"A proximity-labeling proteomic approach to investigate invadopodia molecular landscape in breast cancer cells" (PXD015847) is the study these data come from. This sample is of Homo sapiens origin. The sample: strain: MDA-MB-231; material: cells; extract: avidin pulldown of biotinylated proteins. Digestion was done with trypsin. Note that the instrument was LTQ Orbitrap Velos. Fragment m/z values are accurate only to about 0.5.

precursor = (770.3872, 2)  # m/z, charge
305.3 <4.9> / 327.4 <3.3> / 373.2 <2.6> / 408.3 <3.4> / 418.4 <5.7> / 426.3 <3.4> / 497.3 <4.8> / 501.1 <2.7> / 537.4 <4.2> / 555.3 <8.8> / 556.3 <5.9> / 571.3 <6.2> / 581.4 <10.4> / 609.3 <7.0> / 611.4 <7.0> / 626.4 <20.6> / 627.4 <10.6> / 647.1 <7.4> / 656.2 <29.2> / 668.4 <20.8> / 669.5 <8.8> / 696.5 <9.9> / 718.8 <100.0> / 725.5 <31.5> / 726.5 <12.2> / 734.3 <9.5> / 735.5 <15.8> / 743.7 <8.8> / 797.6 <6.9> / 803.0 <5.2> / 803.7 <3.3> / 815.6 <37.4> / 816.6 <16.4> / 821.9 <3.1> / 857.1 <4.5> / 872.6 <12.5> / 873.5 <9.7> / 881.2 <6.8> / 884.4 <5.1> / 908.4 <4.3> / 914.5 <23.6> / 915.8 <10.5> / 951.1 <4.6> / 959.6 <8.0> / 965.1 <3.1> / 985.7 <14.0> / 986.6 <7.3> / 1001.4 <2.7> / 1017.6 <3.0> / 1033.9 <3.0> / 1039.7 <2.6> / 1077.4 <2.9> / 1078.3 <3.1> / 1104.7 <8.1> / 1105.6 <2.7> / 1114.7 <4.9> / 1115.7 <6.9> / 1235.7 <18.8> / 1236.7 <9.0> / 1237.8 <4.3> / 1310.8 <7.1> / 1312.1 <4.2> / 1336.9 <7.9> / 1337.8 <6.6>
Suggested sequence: (+27.99)-NSPVEAVFSYLTGK
Conf.: moderate, 80%
Also possible: NS(+27.99)PVEAVFSYLTGK (very weak, 5%)
Protein: Nuclear pore complex protein Nup98-Nup96 (NUP98, P52948); Protein's organism: Homo sapiens
Fragment annotation for the first candidate: y3 at 305.3, b3 at 327.4, y4 at 418.4, b4 at 426.3, b5-H2O at 537.4, b5 at 555.3, y5 at 581.4, b6-NH3 at 609.3, b6 at 626.4, b6 isotope at 627.4, y12^2+ at 656.2, y6 at 668.4, y6 isotope at 669.5, b7 at 725.5, b7 isotope at 726.5, y7-H2O at 797.6, y7 at 815.6, y7 isotope at 816.6, b8 at 872.6, y8 at 914.5, b9 at 959.6, y9 at 985.7, y9 isotope at 986.6, b10-H2O at 1104.7, y10 at 1114.7, b11 at 1235.7, b11 isotope at 1236.7, y12 at 1310.8, b12 at 1336.9, b12 isotope at 1337.8